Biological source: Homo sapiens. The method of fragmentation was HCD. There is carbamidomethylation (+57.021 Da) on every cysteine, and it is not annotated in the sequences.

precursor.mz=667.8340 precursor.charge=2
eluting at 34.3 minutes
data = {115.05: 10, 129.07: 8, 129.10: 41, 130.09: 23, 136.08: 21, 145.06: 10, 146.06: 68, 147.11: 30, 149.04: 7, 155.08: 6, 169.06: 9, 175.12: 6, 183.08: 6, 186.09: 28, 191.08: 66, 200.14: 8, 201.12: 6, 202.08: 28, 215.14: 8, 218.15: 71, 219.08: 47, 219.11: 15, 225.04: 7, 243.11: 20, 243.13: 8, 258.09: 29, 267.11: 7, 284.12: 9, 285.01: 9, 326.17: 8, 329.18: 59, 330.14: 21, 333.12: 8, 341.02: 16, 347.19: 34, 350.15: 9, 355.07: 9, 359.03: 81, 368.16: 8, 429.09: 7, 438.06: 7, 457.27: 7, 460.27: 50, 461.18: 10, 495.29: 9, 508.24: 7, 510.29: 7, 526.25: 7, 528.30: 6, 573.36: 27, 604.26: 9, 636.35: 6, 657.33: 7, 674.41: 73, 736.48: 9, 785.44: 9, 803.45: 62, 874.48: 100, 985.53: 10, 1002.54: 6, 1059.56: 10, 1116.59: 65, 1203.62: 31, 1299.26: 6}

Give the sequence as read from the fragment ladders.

Precursor: m/z 667.8340; charge: 2+; neutral mass: 1333.653 Da.

y fragments, read from the C-terminus, starting with one water and one proton (19.018):
y1 147.11: +128.09 = K
y2 218.15: +71.04 = A
y3 347.19: +129.04 = a gap consistent with E
y4 460.27: +113.08 = L/I
y5 573.36: +113.09 = L/I
y6 674.41: +101.05 = T
y7 803.45: +129.04 = E
y8 874.48: +71.03 = A
y9 1002.54: +128.06 = Q
y10 1059.56: +57.02 = G
y11 1116.59: +57.03 = G
y12 1203.62: +87.03 = S
MH+ exceeds the last y ion by 131.04, corresponding to M

In the b series, reading runs from the N-terminus and begins at a proton (1.007):
b2 219.08: +218.07 = a gap consistent with A + M(+15.99), or M + S
b(n) 333.12: +114.04 = a gap consistent with N, or G + G
b(n) 461.18: +128.06 = Q

What the steps support is MSGGQAETLL<gap 129.04>AK; they leave the rest open. L stands for leucine or isoleucine, which have the same mass.

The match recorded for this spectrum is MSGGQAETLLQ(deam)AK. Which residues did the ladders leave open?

129.04 = Q(deam) (calculated 129.043)
The whole peptide comes to 1333.655 Da, against 1333.653 measured.

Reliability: very strong
Matched peaks:
ion	m/z
GG internal	115.05
y1-H2O+	129.10
y1-NH3+	130.09
SG internal	145.06
y1+	147.11
GQ internal	186.09
a2+	191.08
y2-H2O+	200.14
y2-NH3+	201.12
SGG internal	202.08
TL internal	215.14
y2+	218.15
b2+	219.08
GGQ internal	243.11
LQ(deam) internal	243.13
b3-H2O+	258.09
y3-H2O+	329.18
SGGQ internal	330.14
b4+	333.12
y3+	347.19
ETLL internal	457.27
y4+	460.27
b5+	461.18
y5+	573.36
y6+	674.41
y7-H2O+	785.44
y7+	803.45
y8+	874.48
y9+	1002.54
y10+	1059.56
y11+	1116.59
y12+	1203.62